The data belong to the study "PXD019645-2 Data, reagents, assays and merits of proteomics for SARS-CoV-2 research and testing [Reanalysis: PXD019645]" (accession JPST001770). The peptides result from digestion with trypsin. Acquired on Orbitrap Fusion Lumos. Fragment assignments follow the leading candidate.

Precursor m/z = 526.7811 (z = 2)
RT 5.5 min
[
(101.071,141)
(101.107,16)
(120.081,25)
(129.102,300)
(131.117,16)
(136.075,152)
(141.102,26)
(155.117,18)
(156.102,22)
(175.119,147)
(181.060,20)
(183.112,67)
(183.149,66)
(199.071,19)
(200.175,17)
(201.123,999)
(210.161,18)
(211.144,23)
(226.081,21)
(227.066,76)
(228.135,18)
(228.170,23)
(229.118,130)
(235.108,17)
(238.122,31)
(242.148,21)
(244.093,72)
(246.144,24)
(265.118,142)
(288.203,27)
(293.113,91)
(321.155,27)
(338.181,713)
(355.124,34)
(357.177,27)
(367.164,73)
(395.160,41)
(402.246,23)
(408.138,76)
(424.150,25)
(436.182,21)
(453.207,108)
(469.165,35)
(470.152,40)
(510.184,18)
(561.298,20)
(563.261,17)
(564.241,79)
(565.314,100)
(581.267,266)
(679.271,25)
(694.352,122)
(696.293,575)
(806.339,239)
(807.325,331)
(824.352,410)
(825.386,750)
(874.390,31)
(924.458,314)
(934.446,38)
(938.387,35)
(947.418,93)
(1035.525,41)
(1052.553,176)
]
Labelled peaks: 101.107 = a1, 136.075 = imm. Y, 175.119 = y1, 200.175 = a2, 210.161 = b2-18, 211.144 = b2-17, 228.135 = b4-17^2, 228.170 = b2, 321.155 = y2-17, 338.181 = y2, 357.177 = int LEN, 563.261 = y4-18, 564.241 = y4-17, 581.267 = y4, 694.352 = y5, 825.386 = y6, 924.458 = y7, 1052.553 = precursor
Top hit: KVMLENYR (firm, 99%)
Modified residues: none | Calculated monoisotopic mass: 1051.5485 Da | Mass error: -0.8 ppm | Intensity explained: 38% | Cleavages seen: 6 of 7 | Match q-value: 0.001 | Neutral mass: 1051.548 Da | Residues the ladder does not order: E5-N6